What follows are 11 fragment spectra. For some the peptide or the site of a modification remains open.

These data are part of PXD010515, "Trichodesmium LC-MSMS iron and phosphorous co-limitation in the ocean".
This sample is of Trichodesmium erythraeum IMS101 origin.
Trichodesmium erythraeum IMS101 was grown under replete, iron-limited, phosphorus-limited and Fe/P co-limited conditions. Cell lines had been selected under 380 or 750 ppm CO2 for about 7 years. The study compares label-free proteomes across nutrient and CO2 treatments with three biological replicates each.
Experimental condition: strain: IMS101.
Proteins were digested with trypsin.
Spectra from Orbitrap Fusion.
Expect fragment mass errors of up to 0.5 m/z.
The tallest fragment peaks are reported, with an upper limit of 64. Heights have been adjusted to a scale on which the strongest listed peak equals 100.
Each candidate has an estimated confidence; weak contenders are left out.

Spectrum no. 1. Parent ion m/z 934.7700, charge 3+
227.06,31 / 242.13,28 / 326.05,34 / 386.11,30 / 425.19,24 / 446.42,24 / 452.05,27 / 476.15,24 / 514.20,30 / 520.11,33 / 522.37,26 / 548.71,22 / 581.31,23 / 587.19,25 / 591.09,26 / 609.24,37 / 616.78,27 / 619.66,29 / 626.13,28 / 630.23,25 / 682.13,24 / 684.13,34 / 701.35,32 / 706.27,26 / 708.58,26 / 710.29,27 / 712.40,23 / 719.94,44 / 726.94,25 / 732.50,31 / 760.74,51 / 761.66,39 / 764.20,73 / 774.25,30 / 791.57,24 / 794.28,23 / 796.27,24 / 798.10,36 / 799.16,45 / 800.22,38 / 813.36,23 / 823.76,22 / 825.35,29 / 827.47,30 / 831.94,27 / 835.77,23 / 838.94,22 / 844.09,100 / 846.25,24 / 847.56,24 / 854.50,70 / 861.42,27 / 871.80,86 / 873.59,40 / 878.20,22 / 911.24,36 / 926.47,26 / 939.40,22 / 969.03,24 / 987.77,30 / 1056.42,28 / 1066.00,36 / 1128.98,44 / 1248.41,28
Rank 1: SVLQQAPPPEEM(+15.99)QIEVVNDC(+57.02)PDYK, 55%; or another sequence or form, 45%
Explained peaks:
m/z 425.19: y3
m/z 522.37: y4
m/z 682.13: y5
m/z 847.56: b15^2
m/z 878.20: y14^2
m/z 911.24: y7

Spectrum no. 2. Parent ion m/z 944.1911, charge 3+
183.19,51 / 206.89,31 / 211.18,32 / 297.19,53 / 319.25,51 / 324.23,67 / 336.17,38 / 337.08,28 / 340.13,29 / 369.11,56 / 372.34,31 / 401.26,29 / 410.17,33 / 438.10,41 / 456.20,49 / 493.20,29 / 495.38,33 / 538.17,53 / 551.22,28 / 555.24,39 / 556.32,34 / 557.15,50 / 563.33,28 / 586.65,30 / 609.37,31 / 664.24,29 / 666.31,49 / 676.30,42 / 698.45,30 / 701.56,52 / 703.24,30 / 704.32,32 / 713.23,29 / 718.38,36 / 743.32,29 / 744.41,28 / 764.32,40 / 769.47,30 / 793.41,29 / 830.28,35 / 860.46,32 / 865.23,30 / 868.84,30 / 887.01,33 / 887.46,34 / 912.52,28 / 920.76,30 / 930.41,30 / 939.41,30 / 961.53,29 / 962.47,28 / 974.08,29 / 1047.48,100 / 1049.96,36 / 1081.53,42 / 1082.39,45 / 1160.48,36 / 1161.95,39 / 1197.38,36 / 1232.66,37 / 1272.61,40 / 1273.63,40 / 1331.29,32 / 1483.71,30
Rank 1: QGQLQLLSAFNFPIILGC(+57.02)DLSGVVLK, 90%
Theoretical neutral mass: 2829.5463 Da; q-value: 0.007
Explained peaks:
m/z 555.24: b5
m/z 830.28: y8
m/z 920.76: b17^2
m/z 939.41: b9
m/z 1047.48: y10
m/z 1082.39: y20^2
m/z 1160.48: y11
m/z 1483.71: y14

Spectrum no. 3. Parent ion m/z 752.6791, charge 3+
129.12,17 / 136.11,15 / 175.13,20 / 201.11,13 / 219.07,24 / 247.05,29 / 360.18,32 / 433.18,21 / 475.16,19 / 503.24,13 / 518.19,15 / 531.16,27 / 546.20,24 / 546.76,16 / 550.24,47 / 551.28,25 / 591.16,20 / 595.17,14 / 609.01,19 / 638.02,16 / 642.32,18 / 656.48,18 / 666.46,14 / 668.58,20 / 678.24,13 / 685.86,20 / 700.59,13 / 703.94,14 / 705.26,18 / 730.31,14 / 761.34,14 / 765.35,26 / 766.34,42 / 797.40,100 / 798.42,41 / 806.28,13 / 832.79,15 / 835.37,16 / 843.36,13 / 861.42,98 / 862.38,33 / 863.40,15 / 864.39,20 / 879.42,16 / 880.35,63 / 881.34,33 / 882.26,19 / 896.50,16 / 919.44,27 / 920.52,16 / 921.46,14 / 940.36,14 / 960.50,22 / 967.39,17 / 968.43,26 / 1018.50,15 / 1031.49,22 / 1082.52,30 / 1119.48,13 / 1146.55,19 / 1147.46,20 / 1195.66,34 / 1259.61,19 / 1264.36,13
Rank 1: unknown

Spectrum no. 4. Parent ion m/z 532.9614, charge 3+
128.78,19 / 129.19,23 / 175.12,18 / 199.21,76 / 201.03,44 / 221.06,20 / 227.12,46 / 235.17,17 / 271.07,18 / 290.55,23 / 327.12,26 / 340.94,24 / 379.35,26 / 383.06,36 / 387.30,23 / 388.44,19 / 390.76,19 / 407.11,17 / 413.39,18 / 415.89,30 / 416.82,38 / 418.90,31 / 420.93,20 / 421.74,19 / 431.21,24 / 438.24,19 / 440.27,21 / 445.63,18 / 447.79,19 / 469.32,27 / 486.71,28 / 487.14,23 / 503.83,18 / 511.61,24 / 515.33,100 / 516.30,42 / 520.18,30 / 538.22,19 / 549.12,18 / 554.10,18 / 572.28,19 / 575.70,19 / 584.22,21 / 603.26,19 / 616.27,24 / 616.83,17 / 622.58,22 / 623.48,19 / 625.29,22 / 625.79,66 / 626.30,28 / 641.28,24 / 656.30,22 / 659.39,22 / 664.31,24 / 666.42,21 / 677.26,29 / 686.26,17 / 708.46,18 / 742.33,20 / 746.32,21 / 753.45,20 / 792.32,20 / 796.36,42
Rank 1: none found

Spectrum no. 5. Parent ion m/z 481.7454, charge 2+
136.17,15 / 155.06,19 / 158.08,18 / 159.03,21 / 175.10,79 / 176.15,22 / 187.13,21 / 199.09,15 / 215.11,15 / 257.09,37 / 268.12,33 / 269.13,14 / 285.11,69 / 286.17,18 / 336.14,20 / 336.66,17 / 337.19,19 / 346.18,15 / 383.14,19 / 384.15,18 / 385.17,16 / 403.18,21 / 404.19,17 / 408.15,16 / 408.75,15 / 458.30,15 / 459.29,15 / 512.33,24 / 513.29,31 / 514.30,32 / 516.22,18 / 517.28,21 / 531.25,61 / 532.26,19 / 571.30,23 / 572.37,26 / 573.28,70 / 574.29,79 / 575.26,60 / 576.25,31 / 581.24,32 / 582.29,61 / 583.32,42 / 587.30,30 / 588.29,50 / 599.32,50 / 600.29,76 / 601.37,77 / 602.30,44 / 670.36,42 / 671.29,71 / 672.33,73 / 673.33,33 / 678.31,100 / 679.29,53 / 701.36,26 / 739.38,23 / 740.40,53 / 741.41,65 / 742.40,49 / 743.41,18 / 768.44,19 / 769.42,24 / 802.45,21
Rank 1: FHFGIGER, 90%
Theoretical neutral mass: 961.4770 Da; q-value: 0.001
Explained peaks:
m/z 158.08: y1-NH3
m/z 175.10: y1
m/z 257.09: a2
m/z 285.11: b2
m/z 408.15: y7^2
m/z 531.25: y5
m/z 532.26: y5 iso1
m/z 678.31: y6
m/z 679.29: y6 iso1

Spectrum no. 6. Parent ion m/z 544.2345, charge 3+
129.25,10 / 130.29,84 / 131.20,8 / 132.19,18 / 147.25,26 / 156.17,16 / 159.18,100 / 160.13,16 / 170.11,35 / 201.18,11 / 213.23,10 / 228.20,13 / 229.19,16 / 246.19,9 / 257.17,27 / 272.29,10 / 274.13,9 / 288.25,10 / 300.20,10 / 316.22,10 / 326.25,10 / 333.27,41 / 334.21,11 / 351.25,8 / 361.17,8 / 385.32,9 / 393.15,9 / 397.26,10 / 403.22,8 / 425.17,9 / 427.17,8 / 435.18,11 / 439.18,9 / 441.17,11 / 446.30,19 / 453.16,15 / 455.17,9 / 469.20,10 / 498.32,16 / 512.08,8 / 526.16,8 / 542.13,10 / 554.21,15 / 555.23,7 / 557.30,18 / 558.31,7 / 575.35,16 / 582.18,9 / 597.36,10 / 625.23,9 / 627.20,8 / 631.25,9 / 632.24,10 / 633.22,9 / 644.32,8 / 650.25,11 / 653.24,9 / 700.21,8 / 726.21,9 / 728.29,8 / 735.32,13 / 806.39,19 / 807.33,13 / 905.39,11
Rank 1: no peptide assigned

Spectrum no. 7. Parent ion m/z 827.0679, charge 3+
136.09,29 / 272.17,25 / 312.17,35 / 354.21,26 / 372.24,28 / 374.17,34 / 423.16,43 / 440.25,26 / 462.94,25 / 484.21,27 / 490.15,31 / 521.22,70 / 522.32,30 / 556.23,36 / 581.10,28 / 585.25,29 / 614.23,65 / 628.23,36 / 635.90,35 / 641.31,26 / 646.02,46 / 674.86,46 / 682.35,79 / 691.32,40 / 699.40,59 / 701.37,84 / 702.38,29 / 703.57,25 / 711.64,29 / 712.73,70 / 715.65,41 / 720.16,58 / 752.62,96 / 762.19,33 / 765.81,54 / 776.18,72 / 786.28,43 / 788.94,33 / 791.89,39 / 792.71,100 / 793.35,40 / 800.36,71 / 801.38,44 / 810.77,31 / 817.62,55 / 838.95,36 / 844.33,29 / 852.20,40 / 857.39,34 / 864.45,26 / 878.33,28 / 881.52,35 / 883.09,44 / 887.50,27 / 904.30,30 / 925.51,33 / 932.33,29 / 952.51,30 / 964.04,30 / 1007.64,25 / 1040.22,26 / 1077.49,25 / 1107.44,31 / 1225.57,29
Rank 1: none found

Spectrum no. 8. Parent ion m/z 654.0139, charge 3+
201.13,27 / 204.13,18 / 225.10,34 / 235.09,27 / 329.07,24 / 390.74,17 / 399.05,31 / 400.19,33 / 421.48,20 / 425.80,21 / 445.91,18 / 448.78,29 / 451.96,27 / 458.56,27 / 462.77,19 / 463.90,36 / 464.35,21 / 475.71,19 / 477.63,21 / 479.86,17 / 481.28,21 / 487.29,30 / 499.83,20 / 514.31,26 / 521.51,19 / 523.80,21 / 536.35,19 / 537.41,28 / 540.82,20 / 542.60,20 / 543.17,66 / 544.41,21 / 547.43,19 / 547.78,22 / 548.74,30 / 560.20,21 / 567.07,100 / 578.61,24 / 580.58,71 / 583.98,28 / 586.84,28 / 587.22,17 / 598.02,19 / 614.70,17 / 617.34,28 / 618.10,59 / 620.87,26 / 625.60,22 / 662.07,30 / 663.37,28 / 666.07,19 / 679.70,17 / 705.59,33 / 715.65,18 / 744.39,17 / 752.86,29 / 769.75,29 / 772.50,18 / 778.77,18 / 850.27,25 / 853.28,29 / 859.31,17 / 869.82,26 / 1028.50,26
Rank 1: no confident match

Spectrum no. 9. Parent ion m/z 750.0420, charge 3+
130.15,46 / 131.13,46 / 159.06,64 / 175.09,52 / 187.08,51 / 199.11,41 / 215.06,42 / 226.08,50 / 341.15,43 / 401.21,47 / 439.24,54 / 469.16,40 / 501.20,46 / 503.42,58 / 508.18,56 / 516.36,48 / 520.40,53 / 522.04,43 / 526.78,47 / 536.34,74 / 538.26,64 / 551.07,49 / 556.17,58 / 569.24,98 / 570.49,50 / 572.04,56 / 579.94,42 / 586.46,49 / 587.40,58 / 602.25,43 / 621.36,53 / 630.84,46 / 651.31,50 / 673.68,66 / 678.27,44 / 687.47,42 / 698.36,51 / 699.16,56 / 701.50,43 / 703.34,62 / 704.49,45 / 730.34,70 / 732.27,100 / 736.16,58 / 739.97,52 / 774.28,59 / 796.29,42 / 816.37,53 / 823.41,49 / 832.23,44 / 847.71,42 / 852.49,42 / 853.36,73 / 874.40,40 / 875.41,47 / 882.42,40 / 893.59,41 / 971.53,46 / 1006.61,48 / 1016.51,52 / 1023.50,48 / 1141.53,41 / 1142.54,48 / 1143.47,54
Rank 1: no reliable match

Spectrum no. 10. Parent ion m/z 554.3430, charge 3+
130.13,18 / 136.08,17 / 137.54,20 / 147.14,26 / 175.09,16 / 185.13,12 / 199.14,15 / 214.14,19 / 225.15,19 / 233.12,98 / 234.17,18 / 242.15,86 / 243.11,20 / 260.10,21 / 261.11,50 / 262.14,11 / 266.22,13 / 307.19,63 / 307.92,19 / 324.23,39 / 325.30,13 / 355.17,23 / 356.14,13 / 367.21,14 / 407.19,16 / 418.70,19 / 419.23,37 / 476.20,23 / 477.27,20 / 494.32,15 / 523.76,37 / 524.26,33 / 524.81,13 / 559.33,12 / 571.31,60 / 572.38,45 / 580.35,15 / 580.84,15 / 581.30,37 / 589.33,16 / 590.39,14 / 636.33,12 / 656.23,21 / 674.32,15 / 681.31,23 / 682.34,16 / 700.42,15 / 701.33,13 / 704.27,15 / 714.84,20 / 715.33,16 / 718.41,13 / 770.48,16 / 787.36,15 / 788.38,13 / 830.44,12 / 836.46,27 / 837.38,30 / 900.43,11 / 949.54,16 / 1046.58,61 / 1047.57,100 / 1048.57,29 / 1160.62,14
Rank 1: FLIQIPIHQPTILK, 90%
Theoretical neutral mass: 1660.0076 Da
Explained peaks:
m/z 147.14: y1
m/z 233.12: a2
m/z 242.15: y2-H2O
m/z 260.10: y2
m/z 261.11: b2
m/z 419.23: y7^2
m/z 523.76: y9^2
m/z 571.31: y5
m/z 580.35: y10^2
m/z 836.46: y7
m/z 949.54: y8
m/z 1046.58: y9

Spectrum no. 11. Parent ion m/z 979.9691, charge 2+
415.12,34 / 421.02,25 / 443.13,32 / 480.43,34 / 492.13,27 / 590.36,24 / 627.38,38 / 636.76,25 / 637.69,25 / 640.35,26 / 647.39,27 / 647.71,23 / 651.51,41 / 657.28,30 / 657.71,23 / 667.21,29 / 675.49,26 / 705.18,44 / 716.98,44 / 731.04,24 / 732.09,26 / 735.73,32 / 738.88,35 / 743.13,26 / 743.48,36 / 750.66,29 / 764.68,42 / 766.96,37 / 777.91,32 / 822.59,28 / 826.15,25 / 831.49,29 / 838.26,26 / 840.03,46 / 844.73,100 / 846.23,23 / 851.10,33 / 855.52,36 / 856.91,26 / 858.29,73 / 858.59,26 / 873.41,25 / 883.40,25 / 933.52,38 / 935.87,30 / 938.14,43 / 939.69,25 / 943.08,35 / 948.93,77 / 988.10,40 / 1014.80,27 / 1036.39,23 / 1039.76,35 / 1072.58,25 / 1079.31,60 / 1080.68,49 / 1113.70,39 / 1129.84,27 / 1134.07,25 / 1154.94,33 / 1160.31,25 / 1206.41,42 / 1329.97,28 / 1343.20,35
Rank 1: no reliable match